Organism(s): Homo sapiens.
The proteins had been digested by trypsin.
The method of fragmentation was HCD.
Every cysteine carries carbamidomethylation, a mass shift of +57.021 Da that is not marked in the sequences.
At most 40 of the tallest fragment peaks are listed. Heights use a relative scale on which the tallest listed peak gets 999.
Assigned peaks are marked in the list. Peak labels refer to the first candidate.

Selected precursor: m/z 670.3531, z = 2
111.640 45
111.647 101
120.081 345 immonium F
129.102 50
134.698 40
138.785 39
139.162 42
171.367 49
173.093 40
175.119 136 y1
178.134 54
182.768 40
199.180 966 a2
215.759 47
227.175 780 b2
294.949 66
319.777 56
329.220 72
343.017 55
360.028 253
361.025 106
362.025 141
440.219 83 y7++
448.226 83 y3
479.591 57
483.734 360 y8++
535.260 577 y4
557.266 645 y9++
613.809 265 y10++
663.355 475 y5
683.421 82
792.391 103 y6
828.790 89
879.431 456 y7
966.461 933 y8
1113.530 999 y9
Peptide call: LLFSSEKSSWR (confidence 99%)
Modified residues: none; Chemical formula: C61H94N16O18; Precursor mass error: -1.2 ppm; Share of listed intensity explained: 83%; Backbone bonds with an ion: 9 of 10; Protein match: Ubiquitin carboxyl-terminal hydrolase MINDY-3 (MINDY3, Q9H8M7); Species: Homo sapiens; Precursor neutral mass: 1338.692 Da